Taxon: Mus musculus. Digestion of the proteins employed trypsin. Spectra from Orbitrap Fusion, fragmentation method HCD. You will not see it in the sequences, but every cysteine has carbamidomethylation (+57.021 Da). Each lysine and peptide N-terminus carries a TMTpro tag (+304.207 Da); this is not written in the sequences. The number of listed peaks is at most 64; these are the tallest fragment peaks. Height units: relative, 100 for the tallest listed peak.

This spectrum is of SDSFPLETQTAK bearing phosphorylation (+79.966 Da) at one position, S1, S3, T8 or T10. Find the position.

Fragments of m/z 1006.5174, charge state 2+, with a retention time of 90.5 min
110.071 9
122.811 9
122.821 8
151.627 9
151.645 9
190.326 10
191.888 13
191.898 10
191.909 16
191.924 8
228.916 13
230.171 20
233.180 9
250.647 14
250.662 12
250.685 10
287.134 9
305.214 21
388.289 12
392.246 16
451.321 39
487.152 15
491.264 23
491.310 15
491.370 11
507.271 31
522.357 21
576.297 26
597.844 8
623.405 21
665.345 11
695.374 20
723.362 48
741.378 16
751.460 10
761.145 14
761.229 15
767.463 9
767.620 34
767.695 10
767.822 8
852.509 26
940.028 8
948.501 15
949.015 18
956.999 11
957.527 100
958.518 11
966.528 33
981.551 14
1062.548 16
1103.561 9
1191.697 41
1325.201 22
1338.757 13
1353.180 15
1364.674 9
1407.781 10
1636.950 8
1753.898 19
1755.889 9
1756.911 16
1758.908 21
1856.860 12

It is S3, and not S1, that fits b1 at 392.246 and b2 at 507.271. Take y5 at 852.509, y6 at 981.551 and y8 at 1191.697: this evidence fits S3 and not T8. Ion(s) y3 at 623.405, y5 at 852.509 and y8 at 1191.697: match for S3, no match for T10. The modification is on S3: SDS[+79.9663]FPLETQTAK.

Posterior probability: 0.99
Annotation:
451.321,y1
522.357,y2
623.405,y3
751.460,y4
852.509,y5
981.551,y6
1191.697,y8
1338.757,y9
392.246,b1
507.271,b2
1407.781,y10-H3PO4
576.297,b3-H3PO4
723.362,b4-H3PO4
1062.548,b7-H3PO4
957.527,parent-H3PO4++
305.214,tag ion